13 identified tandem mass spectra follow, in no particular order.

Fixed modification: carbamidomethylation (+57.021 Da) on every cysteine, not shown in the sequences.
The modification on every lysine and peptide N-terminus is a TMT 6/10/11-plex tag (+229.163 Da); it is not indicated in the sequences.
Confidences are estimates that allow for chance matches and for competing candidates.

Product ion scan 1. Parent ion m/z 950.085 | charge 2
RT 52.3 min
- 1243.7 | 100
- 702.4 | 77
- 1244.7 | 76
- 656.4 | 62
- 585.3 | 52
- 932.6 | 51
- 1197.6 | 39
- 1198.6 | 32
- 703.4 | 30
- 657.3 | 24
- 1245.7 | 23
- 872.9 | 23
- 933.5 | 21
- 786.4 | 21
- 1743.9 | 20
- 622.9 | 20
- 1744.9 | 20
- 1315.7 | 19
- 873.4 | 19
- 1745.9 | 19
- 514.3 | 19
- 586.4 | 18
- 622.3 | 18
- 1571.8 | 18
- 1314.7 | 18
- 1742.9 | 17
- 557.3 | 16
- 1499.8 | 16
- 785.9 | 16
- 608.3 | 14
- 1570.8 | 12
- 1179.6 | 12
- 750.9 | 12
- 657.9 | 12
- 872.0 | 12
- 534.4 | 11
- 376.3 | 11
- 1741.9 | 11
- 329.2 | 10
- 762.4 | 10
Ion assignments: {"1243.7": "y8", "702.4": "y5", "1244.7": "y8 iso1", "656.4": "b6", "585.3": "b5", "1197.6": "b9", "1198.6": "b9 iso1", "703.4": "y5 iso1", "657.3": "b6 iso1", "786.4": "y13²⁺", "622.9": "y8²⁺", "514.3": "b4", "586.4": "b5 iso1", "1314.7": "y9", "557.3": "a5", "1499.8": "y12", "1570.8": "y13", "1179.6": "b9-H2O", "750.9": "y12²⁺", "657.9": "y9²⁺", "534.4": "y3", "376.3": "y1", "329.2": "b1", "762.4": "b13²⁺"}
Match: VAGGAAPSKPASAK (prob. 99%)
Mods: only the fixed ones
Theoretical neutral mass: 1898.1558 Da
Bond coverage: 8 of 13
Protein: Nucleolar and coiled-body phosphoprotein 1 (NOLC1, Q14978)
Organism: Homo sapiens
Precursor neutral mass: 1898.155 Da

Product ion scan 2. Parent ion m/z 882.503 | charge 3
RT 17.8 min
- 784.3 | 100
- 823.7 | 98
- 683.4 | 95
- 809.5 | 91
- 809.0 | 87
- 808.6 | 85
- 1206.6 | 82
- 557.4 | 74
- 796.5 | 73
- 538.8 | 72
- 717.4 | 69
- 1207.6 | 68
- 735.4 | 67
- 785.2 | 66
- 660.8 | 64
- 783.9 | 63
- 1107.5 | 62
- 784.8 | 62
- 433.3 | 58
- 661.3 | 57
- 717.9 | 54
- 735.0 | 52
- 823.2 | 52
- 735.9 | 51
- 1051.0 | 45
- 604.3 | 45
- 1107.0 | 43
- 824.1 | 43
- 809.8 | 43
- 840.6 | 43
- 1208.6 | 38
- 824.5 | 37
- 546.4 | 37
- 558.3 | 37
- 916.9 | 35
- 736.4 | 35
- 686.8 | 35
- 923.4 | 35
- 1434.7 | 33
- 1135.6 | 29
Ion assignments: {"683.4": "y4", "809.5": "b13-H2O²⁺", "796.5": "y5", "717.4": "b11²⁺", "660.8": "b10²⁺", "1107.5": "b18²⁺", "433.3": "y2", "1051.0": "b17²⁺", "546.4": "y3", "1135.6": "b19²⁺ or y19-H2O²⁺"}
Match: QNSFVAEAMLLMATILHLGK (prob. 90%)
Mods: only the fixed ones
Theoretical neutral mass: 2644.4850 Da
Bond coverage: 6 of 19
Precursor neutral mass: 2644.487 Da

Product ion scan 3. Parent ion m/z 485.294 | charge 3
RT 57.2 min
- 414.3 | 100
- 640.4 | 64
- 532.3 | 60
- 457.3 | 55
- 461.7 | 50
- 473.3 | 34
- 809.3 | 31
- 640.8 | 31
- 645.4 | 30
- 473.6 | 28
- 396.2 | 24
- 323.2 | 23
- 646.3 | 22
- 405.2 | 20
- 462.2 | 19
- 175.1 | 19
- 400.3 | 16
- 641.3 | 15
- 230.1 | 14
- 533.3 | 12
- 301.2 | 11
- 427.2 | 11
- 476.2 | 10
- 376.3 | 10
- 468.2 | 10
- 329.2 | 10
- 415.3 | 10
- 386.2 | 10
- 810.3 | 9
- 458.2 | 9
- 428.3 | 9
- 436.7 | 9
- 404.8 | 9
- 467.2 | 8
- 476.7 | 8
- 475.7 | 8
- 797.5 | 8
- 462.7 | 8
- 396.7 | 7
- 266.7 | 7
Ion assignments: {"640.4": "b6²⁺", "532.3": "y2", "809.3": "b4", "645.4": "y3", "405.2": "b4²⁺", "462.2": "b5²⁺", "175.1": "y1", "810.3": "b4 iso1", "266.7": "y2²⁺"}
Match: M[Oxidation]REFIKR (prob. 95%)
Mods: oxidation on M1
Theoretical neutral mass: 1452.8641 Da
Bond coverage: 3 of 6
Precursor neutral mass: 1452.860 Da

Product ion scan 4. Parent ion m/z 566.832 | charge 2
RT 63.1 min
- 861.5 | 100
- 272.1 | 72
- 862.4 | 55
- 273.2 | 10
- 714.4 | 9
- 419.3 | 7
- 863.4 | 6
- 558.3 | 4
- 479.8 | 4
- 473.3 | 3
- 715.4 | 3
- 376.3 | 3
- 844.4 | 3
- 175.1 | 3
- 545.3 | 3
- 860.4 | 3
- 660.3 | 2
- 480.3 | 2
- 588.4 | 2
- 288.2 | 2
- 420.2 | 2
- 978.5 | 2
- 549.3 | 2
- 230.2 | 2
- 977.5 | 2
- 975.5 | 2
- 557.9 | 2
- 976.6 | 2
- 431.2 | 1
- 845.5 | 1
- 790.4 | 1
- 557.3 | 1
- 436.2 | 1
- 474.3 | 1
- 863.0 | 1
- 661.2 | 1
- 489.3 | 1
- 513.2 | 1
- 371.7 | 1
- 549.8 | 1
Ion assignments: {"861.5": "b5", "272.1": "y2", "862.4": "b5 iso1", "714.4": "b4", "419.3": "y3", "715.4": "b4 iso1", "844.4": "b5-NH3", "175.1": "y1", "660.3": "y5-NH3", "420.2": "y3 iso1", "845.5": "b5-NH3 iso1", "661.2": "y5-NH3 iso1"}
Match: LLEEFPR (prob. 85%)
Mods: only the fixed ones
Theoretical neutral mass: 1131.6491 Da
Bond coverage: 3 of 6
Precursor neutral mass: 1131.649 Da

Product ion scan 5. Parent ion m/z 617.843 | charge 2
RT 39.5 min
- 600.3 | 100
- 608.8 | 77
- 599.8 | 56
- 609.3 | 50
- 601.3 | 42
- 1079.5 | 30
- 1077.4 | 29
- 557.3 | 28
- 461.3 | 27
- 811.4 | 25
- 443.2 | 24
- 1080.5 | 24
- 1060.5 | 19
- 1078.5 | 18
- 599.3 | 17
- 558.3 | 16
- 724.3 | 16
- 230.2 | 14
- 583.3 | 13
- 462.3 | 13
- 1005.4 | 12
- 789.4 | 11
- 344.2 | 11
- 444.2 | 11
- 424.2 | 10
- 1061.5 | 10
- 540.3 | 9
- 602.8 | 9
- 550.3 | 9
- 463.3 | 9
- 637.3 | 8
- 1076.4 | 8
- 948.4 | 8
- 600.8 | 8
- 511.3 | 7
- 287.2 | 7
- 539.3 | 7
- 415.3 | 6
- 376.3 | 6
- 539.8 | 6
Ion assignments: {"608.8": "prec-H2O²⁺", "811.4": "y6", "724.3": "y5", "424.2": "b2", "550.3": "y3", "637.3": "y4", "948.4": "y7", "511.3": "b3", "287.2": "b1", "376.3": "y1"}
Match: GHSSSSSK (prob. 99%)
Mods: only the fixed ones
Theoretical neutral mass: 1233.6719 Da
Bond coverage: 6 of 7
Protein: Zinc finger protein 280C (ZNF280C, Q8ND82)
Organism: Homo sapiens
Precursor neutral mass: 1233.671 Da

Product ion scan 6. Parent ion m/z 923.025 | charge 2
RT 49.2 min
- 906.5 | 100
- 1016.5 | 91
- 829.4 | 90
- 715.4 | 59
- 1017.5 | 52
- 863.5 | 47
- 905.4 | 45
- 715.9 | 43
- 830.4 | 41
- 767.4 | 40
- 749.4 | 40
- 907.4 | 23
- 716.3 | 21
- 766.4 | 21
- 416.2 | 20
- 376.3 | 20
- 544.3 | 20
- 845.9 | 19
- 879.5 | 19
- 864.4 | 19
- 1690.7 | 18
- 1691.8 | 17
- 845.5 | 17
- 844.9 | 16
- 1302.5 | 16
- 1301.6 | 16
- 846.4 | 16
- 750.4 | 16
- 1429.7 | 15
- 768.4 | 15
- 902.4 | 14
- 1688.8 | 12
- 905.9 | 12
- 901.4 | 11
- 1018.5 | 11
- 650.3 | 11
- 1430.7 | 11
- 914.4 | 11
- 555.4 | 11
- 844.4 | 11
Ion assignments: {"1016.5": "b6", "829.4": "y6", "715.4": "y10²⁺", "1017.5": "b6 iso1", "830.4": "y6 iso1", "416.2": "b2", "376.3": "y1", "544.3": "y3 or b4", "1301.6": "b9 or y8", "1429.7": "y10", "901.4": "b5", "1430.7": "y10 iso1"}
Match: ADAGKDGNNPAK (prob. 99%)
Mods: only the fixed ones
Theoretical neutral mass: 1844.0361 Da
Bond coverage: 4 of 11
Protein: High mobility group nucleosome-binding domain-containing protein 4 (HMGN4, O00479)
Organism: Homo sapiens
Precursor neutral mass: 1844.035 Da

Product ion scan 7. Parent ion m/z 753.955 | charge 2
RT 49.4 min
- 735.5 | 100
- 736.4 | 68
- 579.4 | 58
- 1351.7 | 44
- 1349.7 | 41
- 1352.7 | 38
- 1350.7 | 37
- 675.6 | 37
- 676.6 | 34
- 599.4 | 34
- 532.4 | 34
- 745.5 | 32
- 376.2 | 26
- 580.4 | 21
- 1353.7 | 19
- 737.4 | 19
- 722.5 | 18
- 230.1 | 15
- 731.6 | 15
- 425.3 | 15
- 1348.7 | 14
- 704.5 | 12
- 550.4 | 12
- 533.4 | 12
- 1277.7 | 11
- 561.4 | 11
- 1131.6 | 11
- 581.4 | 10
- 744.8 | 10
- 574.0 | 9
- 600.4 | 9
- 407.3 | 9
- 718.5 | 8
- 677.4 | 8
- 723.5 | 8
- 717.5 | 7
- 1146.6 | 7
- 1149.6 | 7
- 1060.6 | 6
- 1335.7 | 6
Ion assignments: {"675.6": "y4", "376.2": "y1", "561.4": "y3", "1131.6": "b6", "744.8": "prec-H2O²⁺", "574.0": "y6²⁺", "1146.6": "y6", "1060.6": "b5"}
Match: MNKNNAK (prob. 90%)
Mods: only the fixed ones
Theoretical neutral mass: 1505.8957 Da
Bond coverage: 5 of 6
Precursor neutral mass: 1505.895 Da

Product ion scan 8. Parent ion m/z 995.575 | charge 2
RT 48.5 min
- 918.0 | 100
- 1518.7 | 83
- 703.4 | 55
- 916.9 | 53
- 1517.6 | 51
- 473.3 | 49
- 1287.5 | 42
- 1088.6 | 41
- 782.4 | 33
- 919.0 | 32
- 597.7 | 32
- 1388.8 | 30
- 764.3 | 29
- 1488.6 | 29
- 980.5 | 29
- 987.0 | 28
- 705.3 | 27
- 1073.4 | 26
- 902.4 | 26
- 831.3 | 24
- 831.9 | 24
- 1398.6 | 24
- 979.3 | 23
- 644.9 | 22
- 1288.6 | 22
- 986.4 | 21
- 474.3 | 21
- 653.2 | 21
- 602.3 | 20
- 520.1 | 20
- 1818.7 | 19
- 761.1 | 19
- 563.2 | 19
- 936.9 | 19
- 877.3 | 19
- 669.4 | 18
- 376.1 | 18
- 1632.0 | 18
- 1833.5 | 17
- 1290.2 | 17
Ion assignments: {"703.4": "b5", "1517.6": "b11", "473.3": "y2", "1287.5": "y8", "1088.6": "y5", "1388.8": "b10", "902.4": "b8", "831.3": "b7", "831.9": "y12²⁺", "644.9": "y8²⁺", "1288.6": "y8 iso1", "986.4": "prec-H2O²⁺", "474.3": "y2 iso1", "602.3": "y3", "376.1": "y1"}
Match: VSSAEGAAKEEPK (prob. 99%)
Mods: only the fixed ones
Theoretical neutral mass: 1989.1351 Da
Bond coverage: 7 of 12
Precursor neutral mass: 1989.135 Da

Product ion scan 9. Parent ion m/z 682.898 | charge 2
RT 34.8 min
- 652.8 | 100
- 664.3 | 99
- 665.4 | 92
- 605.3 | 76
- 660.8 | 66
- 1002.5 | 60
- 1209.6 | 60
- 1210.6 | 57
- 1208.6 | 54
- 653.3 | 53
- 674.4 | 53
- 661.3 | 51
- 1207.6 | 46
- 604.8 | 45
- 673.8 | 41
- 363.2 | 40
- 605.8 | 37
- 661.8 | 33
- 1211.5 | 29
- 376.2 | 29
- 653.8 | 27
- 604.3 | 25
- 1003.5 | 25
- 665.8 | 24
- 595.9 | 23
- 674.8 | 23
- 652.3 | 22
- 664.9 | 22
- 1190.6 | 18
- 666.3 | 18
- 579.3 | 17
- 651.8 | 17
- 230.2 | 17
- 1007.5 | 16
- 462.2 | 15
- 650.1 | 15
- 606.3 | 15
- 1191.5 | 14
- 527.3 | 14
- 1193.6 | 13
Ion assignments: {"1002.5": "b5", "673.8": "prec-H2O²⁺", "363.2": "y3", "1003.5": "b5 iso1", "595.9": "b7²⁺", "1190.6": "b7", "1007.5": "y7", "650.1": "y6", "1191.5": "b7 iso1"}
Match: QKTGETSR (prob. 90%)
Mods: only the fixed ones
Theoretical neutral mass: 1363.7825 Da
Bond coverage: 4 of 7
Precursor neutral mass: 1363.781 Da

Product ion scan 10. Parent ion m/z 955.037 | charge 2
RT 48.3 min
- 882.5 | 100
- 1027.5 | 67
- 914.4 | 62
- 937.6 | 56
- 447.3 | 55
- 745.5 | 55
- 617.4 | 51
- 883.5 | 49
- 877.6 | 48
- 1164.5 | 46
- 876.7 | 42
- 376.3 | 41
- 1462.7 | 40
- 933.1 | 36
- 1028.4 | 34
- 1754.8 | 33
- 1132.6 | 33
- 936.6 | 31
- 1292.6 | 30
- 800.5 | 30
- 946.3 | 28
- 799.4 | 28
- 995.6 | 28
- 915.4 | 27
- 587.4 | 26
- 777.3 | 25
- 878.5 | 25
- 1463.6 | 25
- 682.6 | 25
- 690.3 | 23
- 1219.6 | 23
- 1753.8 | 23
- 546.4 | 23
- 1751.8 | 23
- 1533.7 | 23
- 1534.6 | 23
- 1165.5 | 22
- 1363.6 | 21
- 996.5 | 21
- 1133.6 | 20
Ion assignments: {"882.5": "y6", "1027.5": "b8", "914.4": "b7", "447.3": "y2", "745.5": "y5", "617.4": "y4", "883.5": "y6 iso1", "1164.5": "b9", "376.3": "y1", "1462.7": "b12", "1028.4": "b8 iso1", "1132.6": "y8", "1292.6": "b10", "946.3": "prec-H2O²⁺", "995.6": "y7", "915.4": "b7 iso1", "777.3": "b6", "1463.6": "b12 iso1", "682.6": "b11²⁺", "690.3": "b5", "1219.6": "y9", "546.4": "y3", "1533.7": "b13", "1534.6": "b13 iso1", "1165.5": "b9 iso1", "1363.6": "b11", "996.5": "y7 iso1", "1133.6": "y8 iso1"}
Match: GSNTTSHLHQAVAK (prob. 99%)
Mods: only the fixed ones
Theoretical neutral mass: 1908.0583 Da
Bond coverage: 9 of 13
Protein: Cytochrome b-c1 complex subunit 2, mitochondrial (UQCRC2, P22695)
Organism: Homo sapiens
Precursor neutral mass: 1908.059 Da

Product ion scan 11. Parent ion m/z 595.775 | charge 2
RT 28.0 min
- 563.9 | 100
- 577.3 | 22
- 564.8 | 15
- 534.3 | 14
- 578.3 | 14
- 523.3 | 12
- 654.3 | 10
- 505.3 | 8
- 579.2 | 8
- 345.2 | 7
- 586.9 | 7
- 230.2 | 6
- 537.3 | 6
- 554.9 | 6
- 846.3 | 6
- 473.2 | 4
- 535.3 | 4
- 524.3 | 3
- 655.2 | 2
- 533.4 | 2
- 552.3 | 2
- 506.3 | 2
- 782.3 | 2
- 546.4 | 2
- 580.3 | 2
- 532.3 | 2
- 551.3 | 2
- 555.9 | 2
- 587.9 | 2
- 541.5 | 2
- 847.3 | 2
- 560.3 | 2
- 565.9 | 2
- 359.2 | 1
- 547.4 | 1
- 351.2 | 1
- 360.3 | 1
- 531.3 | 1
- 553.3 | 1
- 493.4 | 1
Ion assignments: {"654.3": "b4", "345.2": "b1", "586.9": "prec-H2O²⁺", "537.3": "y4", "846.3": "y7", "655.2": "b4 iso1", "847.3": "y7 iso1"}
Match: DHGDM[Oxidation]TNR (prob. 90%)
Mods: oxidation on M5
Theoretical neutral mass: 1189.5349 Da
Bond coverage: 2 of 7
Precursor neutral mass: 1189.535 Da

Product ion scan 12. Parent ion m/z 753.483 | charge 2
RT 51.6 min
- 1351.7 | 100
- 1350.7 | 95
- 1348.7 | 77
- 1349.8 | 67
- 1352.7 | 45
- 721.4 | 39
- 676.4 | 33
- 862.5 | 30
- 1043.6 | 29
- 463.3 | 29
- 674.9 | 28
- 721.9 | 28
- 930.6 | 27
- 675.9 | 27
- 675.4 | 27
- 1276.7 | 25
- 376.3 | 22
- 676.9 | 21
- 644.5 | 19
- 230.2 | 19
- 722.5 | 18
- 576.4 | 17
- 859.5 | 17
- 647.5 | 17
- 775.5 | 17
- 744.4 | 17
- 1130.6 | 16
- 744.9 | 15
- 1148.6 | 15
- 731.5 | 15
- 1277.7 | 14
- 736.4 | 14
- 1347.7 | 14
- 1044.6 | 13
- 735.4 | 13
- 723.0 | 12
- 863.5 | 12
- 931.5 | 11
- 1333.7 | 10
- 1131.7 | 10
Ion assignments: {"862.5": "y7", "1043.6": "b7", "463.3": "y2", "930.6": "b6", "376.3": "y1", "644.5": "b2", "576.4": "y3", "859.5": "b5", "647.5": "y4", "775.5": "y6", "744.4": "prec-H2O²⁺", "1130.6": "b8", "731.5": "b3", "1044.6": "b7 iso1", "863.5": "y7 iso1", "931.5": "b6 iso1", "1131.7": "b8 iso1"}
Match: GKSGAALSK (prob. 99%)
Mods: only the fixed ones
Theoretical neutral mass: 1504.9546 Da
Bond coverage: 6 of 8
Protein: Poly [ADP-ribose] polymerase 1 (PARP1, P09874)
Organism: Homo sapiens
Precursor neutral mass: 1504.951 Da

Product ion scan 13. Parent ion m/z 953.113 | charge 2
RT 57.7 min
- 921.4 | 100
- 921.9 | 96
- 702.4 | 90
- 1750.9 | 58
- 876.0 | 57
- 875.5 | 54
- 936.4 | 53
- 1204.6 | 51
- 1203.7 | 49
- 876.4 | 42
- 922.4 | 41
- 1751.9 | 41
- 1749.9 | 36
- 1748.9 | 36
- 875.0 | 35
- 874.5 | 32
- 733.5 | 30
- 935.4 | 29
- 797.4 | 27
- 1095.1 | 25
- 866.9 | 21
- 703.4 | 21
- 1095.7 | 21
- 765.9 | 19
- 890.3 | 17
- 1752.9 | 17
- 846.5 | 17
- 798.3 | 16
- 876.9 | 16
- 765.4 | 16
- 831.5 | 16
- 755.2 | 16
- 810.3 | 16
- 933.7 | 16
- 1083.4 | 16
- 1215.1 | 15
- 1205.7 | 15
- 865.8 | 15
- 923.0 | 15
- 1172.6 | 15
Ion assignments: {"702.4": "b2", "1203.7": "y6", "733.5": "y2", "703.4": "b2 iso1", "846.5": "y3", "765.4": "b7²⁺", "831.5": "b3", "1172.6": "b6"}
Match: KDEEVLKK (prob. 90%)
Mods: only the fixed ones
Theoretical neutral mass: 1904.2118 Da
Bond coverage: 5 of 7
Precursor neutral mass: 1904.211 Da

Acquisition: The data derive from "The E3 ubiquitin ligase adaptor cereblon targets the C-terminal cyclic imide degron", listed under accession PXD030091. The study's record names Homo sapiens and Bos taurus. Sample conditions: strain: HEK293T; material: cells. The protease used was trypsin. Peptides were fragmented with CID and the spectra were recorded on Orbitrap Fusion Lumos. Fragment tolerance: 0.5 m/z.